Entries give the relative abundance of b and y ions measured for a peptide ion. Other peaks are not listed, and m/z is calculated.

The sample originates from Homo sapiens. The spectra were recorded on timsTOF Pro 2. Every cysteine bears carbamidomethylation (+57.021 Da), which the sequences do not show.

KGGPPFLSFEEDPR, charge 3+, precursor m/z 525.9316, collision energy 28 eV
272.172 945 y2
340.198 707 b4
387.199 607 y3
437.251 753 b5
516.241 330 y4
584.319 999 b6
645.284 507 y5
697.403 446 b7
784.435 853 b8
792.352 515 y6
879.384 592 y7
931.504 453 b9
992.468 607 y8

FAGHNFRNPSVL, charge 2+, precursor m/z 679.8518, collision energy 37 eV
219.113 819 b2
413.193 864 b4
527.236 741 b5
529.298 898 y5
685.399 999 y6
830.406 595 b7
832.468 483 y7
944.449 584 b8
946.510 460 y8
1083.569 550 y9
1128.533 763 b10
1140.591 303 y10

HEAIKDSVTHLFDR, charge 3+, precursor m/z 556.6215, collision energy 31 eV
267.109 447 b2
338.146 280 b3
344.182 418 y5++
391.196 527 b7++
394.706 606 y6++
437.214 330 y3
444.240 284 y7++
451.230 268 b4
487.756 999 y8++
491.254 330 b9++
545.270 422 y9++
550.298 443 y4
559.783 343 b10++
579.325 247 b5
609.317 857 y10++
616.325 326 b11++
665.859 489 y11++
687.357 501 y5
694.352 171 b6
701.378 506 y12++
747.373 497 b13++
765.899 289 y13++
781.384 485 b7
788.405 414 y6
880.452 180 b8
887.473 171 y7
974.505 209 y8
981.500 222 b9
1089.532 272 y9
1217.627 226 y10
1330.711 242 y11

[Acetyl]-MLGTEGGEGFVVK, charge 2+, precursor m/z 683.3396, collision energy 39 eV
246.181 737 y2
287.142 696 b2
344.164 949 b3
345.250 636 y3
445.212 737 b4
492.318 444 y4
549.340 747 y5
678.382 666 y6
735.404 343 y7
792.425 555 y8
921.468 999 y9
1022.515 474 y10
1079.537 666 y11

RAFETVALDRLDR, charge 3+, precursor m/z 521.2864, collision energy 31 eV
280.169 932 y4++
303.156 566 b5++
375.214 539 b3
444.751 999 b8++
504.257 433 b4
529.801 679 y9++
559.331 599 y4
580.315 699 b10++
605.304 420 b5
667.857 533 y11++
694.370 559 b12++
703.375 613 y12++
704.373 460 b6
775.410 306 b7
787.442 466 y6
888.494 639 b8
1003.521 166 b9

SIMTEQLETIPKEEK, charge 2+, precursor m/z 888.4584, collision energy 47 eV
276.155 349 y2
433.212 386 b4
562.254 297 b5
630.346 999 y5
690.313 418 b6
743.430 613 y6
803.397 153 b7
844.477 163 y7
932.439 483 b8
973.520 437 y8
1086.604 46 y9
1214.663 158 y10

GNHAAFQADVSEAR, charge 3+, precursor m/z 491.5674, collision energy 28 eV
309.131 375 b3
375.199 497 y3
380.168 751 b4
438.215 902 y8++
451.205 720 b5
456.702 467 b9++
462.231 690 y4
561.299 776 y5
598.273 877 b6
676.326 999 y6
726.332 320 b7
747.363 847 y7
797.369 66 b8
912.396 416 b9

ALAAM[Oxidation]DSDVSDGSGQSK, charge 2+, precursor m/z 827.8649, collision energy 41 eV
419.225 999 y4
678.305 422 y7
765.337 666 y8
864.406 511 y9
979.433 655 y10
1066.465 777 y11
1181.492 488 y12
1399.564 433 y14